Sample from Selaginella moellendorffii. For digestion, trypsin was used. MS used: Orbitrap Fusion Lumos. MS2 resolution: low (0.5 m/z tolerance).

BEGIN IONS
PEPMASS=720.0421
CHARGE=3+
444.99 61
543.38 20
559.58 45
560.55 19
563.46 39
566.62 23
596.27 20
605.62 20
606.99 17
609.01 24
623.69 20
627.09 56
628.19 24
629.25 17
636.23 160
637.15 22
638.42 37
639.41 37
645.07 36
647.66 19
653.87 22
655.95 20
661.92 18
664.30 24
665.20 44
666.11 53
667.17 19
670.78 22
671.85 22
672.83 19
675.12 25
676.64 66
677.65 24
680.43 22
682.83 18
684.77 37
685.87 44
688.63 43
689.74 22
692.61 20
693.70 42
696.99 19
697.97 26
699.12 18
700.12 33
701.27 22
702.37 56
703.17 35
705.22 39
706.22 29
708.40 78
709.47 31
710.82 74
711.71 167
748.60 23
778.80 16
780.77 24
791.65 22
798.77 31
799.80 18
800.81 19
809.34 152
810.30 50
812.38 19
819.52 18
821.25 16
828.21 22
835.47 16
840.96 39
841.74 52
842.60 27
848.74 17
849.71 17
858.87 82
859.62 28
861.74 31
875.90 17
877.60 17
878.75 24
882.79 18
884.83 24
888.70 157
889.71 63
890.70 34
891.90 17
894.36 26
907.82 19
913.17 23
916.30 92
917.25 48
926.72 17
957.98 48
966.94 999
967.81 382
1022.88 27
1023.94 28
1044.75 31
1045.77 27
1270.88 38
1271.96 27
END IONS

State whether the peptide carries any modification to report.
The answer is no.

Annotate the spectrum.
y8 = 888.70; y15++ = 809.34; y16++ +V = 858.87; y17++ +D = 916.30; y18++ +T = 966.94; b12++ = 636.23; y8 isotope = 889.71

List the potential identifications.
LITDVGNTVNKDPDIGDLMK
Confidence: 99%
Other contenders: none

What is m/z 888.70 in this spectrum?
For m/z 888.70, the assignment is y8: the last 8 residues (PDIGDLMK), charge 1+.

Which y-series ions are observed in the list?
y8, y15, y16, y17 and y18.

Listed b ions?
b12.

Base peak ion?
The peak at m/z 966.94 is y18++: the last 18 residues (TDVGNTVNKDPDIGDLMK), charge 2+.